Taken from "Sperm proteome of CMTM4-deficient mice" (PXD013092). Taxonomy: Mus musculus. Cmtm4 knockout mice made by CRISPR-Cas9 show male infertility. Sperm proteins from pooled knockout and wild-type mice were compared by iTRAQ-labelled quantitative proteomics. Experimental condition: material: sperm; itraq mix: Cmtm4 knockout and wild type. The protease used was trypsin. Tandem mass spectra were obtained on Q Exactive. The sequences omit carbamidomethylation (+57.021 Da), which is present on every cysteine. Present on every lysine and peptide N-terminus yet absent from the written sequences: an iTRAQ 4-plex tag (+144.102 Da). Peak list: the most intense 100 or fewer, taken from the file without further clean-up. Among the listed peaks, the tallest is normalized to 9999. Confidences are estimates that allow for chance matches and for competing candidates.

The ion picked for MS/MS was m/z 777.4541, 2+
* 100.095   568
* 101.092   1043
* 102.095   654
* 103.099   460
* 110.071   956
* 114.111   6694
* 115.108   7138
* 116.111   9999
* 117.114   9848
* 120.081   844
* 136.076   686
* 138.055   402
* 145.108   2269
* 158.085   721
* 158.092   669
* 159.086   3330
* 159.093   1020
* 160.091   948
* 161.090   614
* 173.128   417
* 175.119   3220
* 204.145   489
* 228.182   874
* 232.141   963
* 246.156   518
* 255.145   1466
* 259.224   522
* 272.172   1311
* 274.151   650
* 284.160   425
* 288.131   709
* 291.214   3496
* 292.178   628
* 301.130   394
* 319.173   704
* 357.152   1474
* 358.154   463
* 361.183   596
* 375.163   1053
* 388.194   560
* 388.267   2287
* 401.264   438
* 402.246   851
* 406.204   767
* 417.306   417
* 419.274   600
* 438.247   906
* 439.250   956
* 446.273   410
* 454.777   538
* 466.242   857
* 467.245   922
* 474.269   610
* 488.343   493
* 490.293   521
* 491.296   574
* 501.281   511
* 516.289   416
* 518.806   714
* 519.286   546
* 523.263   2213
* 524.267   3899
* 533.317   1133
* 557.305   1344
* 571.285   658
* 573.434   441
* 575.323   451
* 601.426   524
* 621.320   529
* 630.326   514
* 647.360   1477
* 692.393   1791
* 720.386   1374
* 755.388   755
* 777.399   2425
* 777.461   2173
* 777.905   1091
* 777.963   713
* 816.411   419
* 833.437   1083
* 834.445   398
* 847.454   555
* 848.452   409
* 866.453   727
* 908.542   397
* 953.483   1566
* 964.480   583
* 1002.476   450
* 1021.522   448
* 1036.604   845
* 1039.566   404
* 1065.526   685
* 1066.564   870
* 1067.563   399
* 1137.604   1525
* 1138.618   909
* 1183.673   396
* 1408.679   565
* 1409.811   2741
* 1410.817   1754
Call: KAISGYAGFVPR
Assignment confidence: 99%
Modifications: only the fixed ones | Elemental formula: C67[13C]6H116N18[15N]2O17 | Monoisotopic mass: 1552.8969 Da | Precursor mass error: -2.1 ppm | Bond coverage: 10 of 11 | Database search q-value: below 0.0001 | From protein: Ciliary microtubule inner protein 2A (Cimip2a, Q9D4K5) | Residues the ladder does not order: G5-Y6
Peak annotations: tag reporter (114.111); tag reporter (115.108); tag reporter (116.111); tag reporter (117.114); imm. F (120.081); imm. Y (136.076); intact tag (145.108); y1-NH3 (158.092); y1 (175.119); y2-NH3 (255.145); y2 (272.172); b1 (417.306); b6²⁺ (454.777); b2 (488.343); b7²⁺ (490.293); y4-NH3 (501.281); b8²⁺ (518.806); a3 (573.434); y5 (575.323); b3 (601.426); prec²⁺ (777.461); prec²⁺ iso1 (777.963); y8 (866.453); b6 (908.542); y9 (953.483); b8 (1036.604); y10 (1066.564); y10 iso1 (1067.563); y11 (1137.604); b9 (1183.673)